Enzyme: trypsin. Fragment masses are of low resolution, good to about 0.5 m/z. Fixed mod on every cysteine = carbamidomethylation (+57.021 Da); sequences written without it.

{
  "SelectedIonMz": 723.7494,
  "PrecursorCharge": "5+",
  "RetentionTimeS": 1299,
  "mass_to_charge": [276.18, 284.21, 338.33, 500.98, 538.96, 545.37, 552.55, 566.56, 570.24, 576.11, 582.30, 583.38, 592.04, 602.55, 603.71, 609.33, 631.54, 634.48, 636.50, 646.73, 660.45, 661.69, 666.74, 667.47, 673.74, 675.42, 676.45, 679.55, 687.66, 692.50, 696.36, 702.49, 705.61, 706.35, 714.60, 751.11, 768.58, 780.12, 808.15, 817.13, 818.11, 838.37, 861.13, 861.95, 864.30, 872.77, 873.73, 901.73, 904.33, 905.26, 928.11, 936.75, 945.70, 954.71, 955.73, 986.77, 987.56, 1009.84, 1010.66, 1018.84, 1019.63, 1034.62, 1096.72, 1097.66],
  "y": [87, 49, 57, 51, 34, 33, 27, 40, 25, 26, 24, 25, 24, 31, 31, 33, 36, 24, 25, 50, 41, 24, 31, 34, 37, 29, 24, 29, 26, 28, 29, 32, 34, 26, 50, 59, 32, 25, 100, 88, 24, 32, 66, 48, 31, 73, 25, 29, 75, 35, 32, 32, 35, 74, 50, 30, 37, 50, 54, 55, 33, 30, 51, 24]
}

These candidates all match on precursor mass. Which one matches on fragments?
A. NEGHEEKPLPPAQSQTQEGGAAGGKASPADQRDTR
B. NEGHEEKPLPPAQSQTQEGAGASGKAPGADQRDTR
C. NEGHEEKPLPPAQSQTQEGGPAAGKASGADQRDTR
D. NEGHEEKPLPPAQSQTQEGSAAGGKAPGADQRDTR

Best fit: C

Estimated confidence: 99%
Fragment ions:
276.18	y2 +TR
675.42	y5 +QRD
808.15	y17++
582.30	y18+++ +E
696.36	b6
1034.62	b9 +KPL
566.56	b10++ +P
714.60	b13++ +PAQ
538.96	y10++ or y17+++
872.77	y18++ or b16++
936.75	y19++ or b17++